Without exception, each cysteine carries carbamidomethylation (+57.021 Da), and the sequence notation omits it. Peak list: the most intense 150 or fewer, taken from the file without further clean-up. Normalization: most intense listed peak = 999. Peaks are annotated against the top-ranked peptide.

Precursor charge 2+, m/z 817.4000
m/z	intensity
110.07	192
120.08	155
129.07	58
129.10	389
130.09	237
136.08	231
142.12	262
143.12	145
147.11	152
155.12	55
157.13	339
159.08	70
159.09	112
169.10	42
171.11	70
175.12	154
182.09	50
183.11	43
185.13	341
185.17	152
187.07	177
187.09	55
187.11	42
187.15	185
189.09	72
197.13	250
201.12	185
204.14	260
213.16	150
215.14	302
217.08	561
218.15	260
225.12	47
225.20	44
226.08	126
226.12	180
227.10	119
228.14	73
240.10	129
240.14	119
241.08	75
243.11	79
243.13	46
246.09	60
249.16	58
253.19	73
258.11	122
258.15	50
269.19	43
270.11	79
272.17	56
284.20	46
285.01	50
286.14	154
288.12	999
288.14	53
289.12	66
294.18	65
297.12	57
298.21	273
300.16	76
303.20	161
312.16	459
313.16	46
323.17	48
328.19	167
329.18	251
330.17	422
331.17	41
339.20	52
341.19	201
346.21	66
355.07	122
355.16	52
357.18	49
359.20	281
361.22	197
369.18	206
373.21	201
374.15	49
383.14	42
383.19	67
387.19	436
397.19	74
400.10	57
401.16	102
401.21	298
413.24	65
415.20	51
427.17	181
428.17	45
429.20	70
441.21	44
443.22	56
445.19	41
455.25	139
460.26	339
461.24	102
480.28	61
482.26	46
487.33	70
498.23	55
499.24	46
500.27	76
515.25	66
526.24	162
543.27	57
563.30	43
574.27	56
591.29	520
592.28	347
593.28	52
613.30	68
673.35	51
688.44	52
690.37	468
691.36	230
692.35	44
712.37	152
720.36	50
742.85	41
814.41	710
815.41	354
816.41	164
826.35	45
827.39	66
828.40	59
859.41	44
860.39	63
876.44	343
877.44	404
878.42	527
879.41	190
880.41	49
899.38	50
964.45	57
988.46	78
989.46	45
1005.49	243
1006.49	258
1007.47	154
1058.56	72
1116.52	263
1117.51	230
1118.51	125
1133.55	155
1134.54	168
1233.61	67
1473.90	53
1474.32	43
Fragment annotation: 129.10 y1-H2O+; 130.09 y1-NH3+; 147.11 y1+; 159.09 W immonium; 187.15 a2+; 197.13 b2-H2O+; 201.12 y2-NH3+; 215.14 b2+; 218.15 y2+; 270.11 int. TDA-H2O; 286.14 int. DAV; 288.12 int. TDA; 289.12 int. TDA iso1; 300.16 int. AVQ[+0.9840]; 312.16 b3-H2O+; 313.16 b3-H2O+ iso1; 329.18 y3-NH3+; 330.17 b3+; 331.17 b3+ iso1; 346.21 y3+; 373.21 a4+; 374.15 int. MNQ; 383.19 b4-H2O+; 387.19 int. TDAV; 397.19 int. EWV-H2O; 401.21 b4+; 415.20 int. EWV; 429.20 int. AVQ[+0.9840]E; 443.22 y4-NH3+; 445.19 int. MNQA; 460.26 y4+; 482.26 b5-H2O+; 500.27 b5+; 574.27 y5-NH3+; 591.29 y5+; 690.37 y6+; 859.41 y7-NH3+; 876.44 y7+; 988.46 y8-NH3+; 989.46 y8-NH3+ iso1; 1005.49 y8+; 1006.49 y8+ iso1; 1116.52 y9-H2O+; 1134.54 y9+; 1233.61 y10+
Top candidate: ITDAVQ[+0.9840]EWVMNQAK (98%)
Modified residues: deamidation on Q6 | Molecular formula: C71H112N18O24S | Theoretical neutral mass: 1632.7818 Da | Bonds covered: 12 of 13 | From protein: CTP synthase 2 (CTPS2, Q9NRF8) | Residues: 117-130 | Precursor neutral mass: 1632.785 Da | Order taken from the database: I1-T2

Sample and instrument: Sample from Homo sapiens. How were the ions fragmented? By HCD.